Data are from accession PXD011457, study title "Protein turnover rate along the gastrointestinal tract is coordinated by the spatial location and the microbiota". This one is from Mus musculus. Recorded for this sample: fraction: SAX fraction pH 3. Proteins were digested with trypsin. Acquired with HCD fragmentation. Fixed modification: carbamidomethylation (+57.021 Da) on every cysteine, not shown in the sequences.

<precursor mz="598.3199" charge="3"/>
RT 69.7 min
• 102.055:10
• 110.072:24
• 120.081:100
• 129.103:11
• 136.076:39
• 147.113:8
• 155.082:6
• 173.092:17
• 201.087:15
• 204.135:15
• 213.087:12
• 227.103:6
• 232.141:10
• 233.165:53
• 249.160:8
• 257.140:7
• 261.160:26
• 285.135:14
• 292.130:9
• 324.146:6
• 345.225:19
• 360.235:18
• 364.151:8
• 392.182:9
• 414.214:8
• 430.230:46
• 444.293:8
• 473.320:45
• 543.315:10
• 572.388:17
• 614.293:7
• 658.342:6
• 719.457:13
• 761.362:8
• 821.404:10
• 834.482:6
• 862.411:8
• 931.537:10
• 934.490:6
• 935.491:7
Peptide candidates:
  AEYIHFTPDFVLGRK, almost certain
Mods: none | Chemical formula: C85H125N21O22 | Backbone bonds with an ion: 11 of 14 | Residues the ladder does not order: A1-E2, I4-H5, G13-R14
Peak identities:
• 102.055:10 (Imm-E)
• 110.072:24 (Imm-H)
• 120.081:100 (Imm-F)
• 129.103:11 (y1-H2O)
• 136.076:39 (Imm-Y)
• 147.113:8 (y1)
• 155.082:6 (none)
• 173.092:17 (a2)
• 201.087:15 (b2)
• 204.135:15 (none)
• 213.087:12 (int(PD))
• 227.103:6 (none)
• 232.141:10 (none)
• 233.165:53 (none)
• 249.160:8 (none)
• 257.140:7 (int(HF-CO))
• 261.160:26 (none)
• 285.135:14 (int(HF))
• 292.130:9 (none)
• 324.146:6 (none)
• 345.225:19 (none)
• 360.235:18 (y3)
• 364.151:8 (b3)
• 392.182:9 (none)
• 414.214:8 (int(YIH))
• 430.230:46 (none)
• 444.293:8 (none)
• 473.320:45 (y4)
• 543.315:10 (none)
• 572.388:17 (y5)
• 614.293:7 (b5)
• 658.342:6 (none)
• 719.457:13 (y6)
• 761.362:8 (b6)
• 821.404:10 (none)
• 834.482:6 (y7)
• 862.411:8 (b7)
• 931.537:10 (y8)
• 934.490:6 (none)
• 935.491:7 (none)